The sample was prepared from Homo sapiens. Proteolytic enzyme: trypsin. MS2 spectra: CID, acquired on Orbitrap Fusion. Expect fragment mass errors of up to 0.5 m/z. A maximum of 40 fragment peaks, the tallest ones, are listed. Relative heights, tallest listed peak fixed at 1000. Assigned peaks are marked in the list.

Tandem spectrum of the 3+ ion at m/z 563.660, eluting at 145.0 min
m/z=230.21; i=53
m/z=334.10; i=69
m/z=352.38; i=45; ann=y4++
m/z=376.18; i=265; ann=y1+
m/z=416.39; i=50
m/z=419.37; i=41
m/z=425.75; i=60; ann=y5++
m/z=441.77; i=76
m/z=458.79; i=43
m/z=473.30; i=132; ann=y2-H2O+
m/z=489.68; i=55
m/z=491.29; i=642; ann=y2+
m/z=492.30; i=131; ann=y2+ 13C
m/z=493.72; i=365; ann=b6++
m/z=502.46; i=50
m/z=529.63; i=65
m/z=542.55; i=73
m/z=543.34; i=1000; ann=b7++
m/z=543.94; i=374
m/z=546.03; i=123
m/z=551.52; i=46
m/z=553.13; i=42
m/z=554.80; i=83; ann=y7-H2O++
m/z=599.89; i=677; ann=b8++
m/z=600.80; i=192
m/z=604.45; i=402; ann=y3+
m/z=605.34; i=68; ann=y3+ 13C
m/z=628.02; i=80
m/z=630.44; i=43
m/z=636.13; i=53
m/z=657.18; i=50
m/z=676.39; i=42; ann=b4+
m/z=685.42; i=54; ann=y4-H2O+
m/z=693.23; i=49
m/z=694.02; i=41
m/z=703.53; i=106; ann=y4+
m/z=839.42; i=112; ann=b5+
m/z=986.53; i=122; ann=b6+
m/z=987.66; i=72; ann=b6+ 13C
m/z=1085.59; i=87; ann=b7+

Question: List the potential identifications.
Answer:
- [TMT6plex]-AFDLYFVLDK[TMT6plex] (0.99)

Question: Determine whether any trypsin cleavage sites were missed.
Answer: Zero.

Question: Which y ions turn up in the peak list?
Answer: y1, y2, y3, y4 and y5.

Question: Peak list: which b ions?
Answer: b4, b5, b6, b7 and b8.

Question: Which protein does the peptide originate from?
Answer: Anthrax toxin receptor 2 (ANTXR2, P58335), residues 42 to 51.